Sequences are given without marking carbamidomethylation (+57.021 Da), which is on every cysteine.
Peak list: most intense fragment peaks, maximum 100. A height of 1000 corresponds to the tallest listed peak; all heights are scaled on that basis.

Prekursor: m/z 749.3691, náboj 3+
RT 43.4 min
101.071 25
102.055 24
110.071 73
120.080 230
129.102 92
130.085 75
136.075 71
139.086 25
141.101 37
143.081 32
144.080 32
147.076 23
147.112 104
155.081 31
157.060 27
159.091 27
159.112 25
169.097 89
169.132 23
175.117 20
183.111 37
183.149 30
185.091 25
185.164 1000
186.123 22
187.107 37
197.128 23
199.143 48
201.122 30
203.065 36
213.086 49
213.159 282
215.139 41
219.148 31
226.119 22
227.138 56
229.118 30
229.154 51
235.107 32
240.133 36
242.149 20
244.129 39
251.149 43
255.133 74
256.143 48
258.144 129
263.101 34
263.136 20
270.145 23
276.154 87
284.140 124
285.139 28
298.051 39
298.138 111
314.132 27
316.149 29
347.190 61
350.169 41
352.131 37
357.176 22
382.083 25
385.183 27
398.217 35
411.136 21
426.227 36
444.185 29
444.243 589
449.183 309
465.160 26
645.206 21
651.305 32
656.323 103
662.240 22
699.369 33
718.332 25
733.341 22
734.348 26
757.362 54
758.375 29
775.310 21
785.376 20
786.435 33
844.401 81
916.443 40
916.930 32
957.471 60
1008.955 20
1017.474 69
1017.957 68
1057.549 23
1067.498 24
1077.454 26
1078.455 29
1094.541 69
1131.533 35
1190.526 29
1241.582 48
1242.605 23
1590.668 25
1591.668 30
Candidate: IVSDFDNTLFHISTPDPAEK
P(correct): 99%
Mods: none; Share of listed intensity explained: 62%; Bond coverage: 10 of 19; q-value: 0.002; Protein: Arp2/3 complex 34 kDa subunit (DASC09_014100, A0AAV5QI73); Residues: 30-49; Order taken from the database: I1-V2, S3-D4, F5-F10, H11-I12, P15-D16
Assigned peaks: 147.112 = y1; 276.154 = y2; 347.190 = y3; 444.243 = y4; 656.323 = y6; 757.362 = y7; 844.401 = y8; 1094.541 = y10; 916.443 = y16^2; 1017.474 = y18^2; 213.159 = b2; 129.102 = y1-H2O; 130.085 = y1-NH3; 258.144 = y2-H2O; 1008.955 = y18-NH3^2; 185.164 = a2; 141.101 = internal PA-CO; 159.112 = internal VS-CO; 169.097 = internal PA; 183.111 = internal IS-H2O; 185.091 = internal PD-CO; 187.107 = internal VS; 197.128 = internal TL-H2O; 201.122 = internal IS; 203.065 = internal SD; 213.086 = internal PD; 215.139 = internal TL; 235.107 = internal DF-CO; 251.149 = internal HI; 263.101 = internal DF; 298.138 = internal PAE; 314.132 = internal TPD; 398.217 = internal LFH; 465.160 = internal SDFD; 102.055 = imm. E; 110.071 = imm. H; 120.080 = imm. F

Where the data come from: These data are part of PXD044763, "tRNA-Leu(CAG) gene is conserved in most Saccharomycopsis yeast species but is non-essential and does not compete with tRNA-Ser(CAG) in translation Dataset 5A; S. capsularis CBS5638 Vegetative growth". The origin of the sample is Saccharomycopsis capsularis. The sample: strain: CBS5638; material: cells; time: 3 days (vegetative growth); medium: YPD agar. Protease for the digest: trypsin. Instrument: Q Exactive; fragmentation: HCD.